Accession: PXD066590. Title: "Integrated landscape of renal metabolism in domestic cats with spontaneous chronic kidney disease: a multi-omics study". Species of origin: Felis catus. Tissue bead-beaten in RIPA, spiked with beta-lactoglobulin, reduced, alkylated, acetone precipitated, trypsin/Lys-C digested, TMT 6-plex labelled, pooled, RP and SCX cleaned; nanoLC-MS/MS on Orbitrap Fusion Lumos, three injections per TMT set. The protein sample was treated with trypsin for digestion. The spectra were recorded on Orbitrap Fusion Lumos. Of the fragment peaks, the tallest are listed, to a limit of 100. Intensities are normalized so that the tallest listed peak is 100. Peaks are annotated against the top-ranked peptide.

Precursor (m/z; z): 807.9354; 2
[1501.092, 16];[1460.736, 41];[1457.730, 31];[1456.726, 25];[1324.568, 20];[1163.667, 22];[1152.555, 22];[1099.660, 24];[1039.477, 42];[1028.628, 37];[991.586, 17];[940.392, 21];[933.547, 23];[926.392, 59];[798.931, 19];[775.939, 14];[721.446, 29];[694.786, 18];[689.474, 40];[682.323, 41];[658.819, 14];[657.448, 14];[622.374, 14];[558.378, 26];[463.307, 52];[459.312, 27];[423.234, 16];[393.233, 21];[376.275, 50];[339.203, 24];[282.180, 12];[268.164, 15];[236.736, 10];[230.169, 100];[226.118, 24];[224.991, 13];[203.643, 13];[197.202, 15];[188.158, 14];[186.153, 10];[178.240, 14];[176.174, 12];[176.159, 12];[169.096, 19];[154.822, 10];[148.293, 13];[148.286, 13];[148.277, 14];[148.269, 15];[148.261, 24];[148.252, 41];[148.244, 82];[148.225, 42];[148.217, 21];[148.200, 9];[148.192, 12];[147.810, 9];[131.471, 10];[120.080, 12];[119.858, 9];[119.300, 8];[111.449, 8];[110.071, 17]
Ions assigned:
m/z 376.275: y1 +K[+229.1629]
m/z 463.307: y2 +S
m/z 689.474: y4 +LL
m/z 933.547: y6 +ED
m/z 393.233: b1 +[+229.1629]-Y
m/z 682.323: b4 +SSD
m/z 926.392: b6 +ED
m/z 1039.477: b7 +L
m/z 1152.555: b8 +L
m/z 558.378: y3-H2O
m/z 798.931: precursor-H2O^2
m/z 230.169: whole tag
What it could be:
1) [+229.1629]-YSSDEDLLSK[+229.1629] [very strong]
Molecular formula: C65[13C]8H117N13[15N]2O25 | Cleavages seen: 6 of 9 | Protein match: Allograft inflammatory factor 1 (AIF1, A0ABI7ZBC4) | Residues: 47-56 | Organism: Felis catus